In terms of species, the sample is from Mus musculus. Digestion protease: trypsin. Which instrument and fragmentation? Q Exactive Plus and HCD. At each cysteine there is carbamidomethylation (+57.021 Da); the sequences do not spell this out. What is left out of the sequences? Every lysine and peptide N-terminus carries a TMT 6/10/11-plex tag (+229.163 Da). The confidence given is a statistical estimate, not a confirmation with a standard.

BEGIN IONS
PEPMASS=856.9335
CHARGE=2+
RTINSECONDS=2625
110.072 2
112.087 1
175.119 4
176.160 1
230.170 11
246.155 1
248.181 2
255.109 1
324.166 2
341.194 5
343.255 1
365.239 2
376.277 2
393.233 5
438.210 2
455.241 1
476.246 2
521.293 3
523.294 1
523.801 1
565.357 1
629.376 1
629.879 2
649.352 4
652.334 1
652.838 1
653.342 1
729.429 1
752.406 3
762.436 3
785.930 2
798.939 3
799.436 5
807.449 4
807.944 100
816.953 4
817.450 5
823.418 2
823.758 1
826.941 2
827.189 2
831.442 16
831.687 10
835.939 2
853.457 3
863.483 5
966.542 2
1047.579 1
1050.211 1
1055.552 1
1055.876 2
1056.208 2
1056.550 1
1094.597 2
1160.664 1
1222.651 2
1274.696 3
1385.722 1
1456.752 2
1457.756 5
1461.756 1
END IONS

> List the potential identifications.
YQQITPSINPS(ph)R
Estimated confidence: almost certain, 99%

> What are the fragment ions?
175.119 is y1+; 393.233 is b1+; 521.293 is b2+; 649.352 is b3+; 762.436 is b4+; 863.483 is b5+; 1160.664 is b8+; 1274.696 is b9+; 341.194 is y3-H3PO4+; 455.241 is y4-H3PO4+; 752.406 is y7-H3PO4+; 853.457 is y8-H3PO4+; 966.542 is y9-H3PO4+; 1094.597 is y10-H3PO4+; 1222.651 is y11-H3PO4+; 365.239 is a1+; 807.944 is parent-H3PO4++; 112.087 is immonium R-NH3; 230.170 is tag ion

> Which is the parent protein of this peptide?
Mitogen-activated protein kinase kinase kinase 20 (Map3k20, Q9ESL4), residues 624 to 635.

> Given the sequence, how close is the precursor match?
Computed m/z 856.9321, giving +1.6 ppm error.